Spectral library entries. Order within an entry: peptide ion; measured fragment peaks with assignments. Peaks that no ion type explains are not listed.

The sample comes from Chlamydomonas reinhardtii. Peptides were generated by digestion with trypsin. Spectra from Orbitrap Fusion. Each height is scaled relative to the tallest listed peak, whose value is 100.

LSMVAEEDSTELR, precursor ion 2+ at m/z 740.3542
104.053=12% <imm. M>
288.203=13% <y2>
314.153=45% <b3-H2O>
720.352=17% <y6>
849.394=27% <y7>
978.436=52% <y8>
1049.475=100% <y9>
1148.542=25% <y10>
Conf.: 0.99

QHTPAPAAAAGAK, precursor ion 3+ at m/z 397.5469
130.086=34% <y1-NH3>
200.103=32% <int(AAG)>
240.134=32% <int(APA)>
248.114=50% <b2-H2O>
249.098=47% <b2-NH3>
275.171=54% <y3>
328.689=48% <y8^2+>
346.209=46% <y4>
349.162=32% <b3-H2O>
350.145=53% <b3-NH3>
367.172=54% <b3>
417.245=35% <y5>
488.282=100% <y6>
517.252=63% <b5-H2O>
518.235=40% <b5-NH3>
535.262=79% <b5>
559.320=70% <y7>
656.372=65% <y8>
Conf.: 0.99

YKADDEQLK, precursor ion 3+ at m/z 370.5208
129.102=71% <y1-H2O>
130.086=33% <y1-NH3>
136.076=100% <imm. Y>
147.113=41% <y1>
242.186=3% <y2-H2O>
260.197=22% <y2>
275.139=10% <b2-NH3>
292.165=13% <b2>
302.098=4% <int(ADD)>
315.166=7% <int(KAD)>
346.176=3% <b3-NH3>
363.203=7% <b3>
373.135=4% <int(DEQ)>
388.255=7% <y3>
430.193=10% <int(KADD)>
461.203=3% <b4-NH3>
464.740=5% <y8-H2O^2+>
465.233=6% <y8-NH3^2+>
473.745=12% <y8^2+>
478.229=13% <b4>
499.287=18% <y4-H2O>
517.297=8% <y4>
593.256=10% <b5>
632.326=5% <y5>
747.352=5% <y6>
800.378=3% <y7-H2O>
818.389=8% <y7>
Conf.: 0.99

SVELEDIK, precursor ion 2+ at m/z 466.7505
129.102=29% <y1-H2O>
130.086=7% <y1-NH3>
147.113=15% <y1>
159.113=100% <a2>
187.108=18% <b2>
260.197=22% <y2>
358.161=6% <int(LED)>
487.203=13% <int(ELED)>
504.267=5% <y4>
617.351=16% <y5>
728.384=13% <y6-H2O>
746.393=48% <y6>
Conf.: 0.99

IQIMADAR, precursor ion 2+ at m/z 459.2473
158.092=15% <y1-NH3>
175.119=22% <y1>
225.124=10% <b2-NH3>
242.150=42% <b2>
246.156=64% <y2>
432.221=15% <y4>
563.260=53% <y5>
676.344=100% <y6>
787.374=14% <y7-NH3>
804.406=11% <y7>
Conf.: 0.99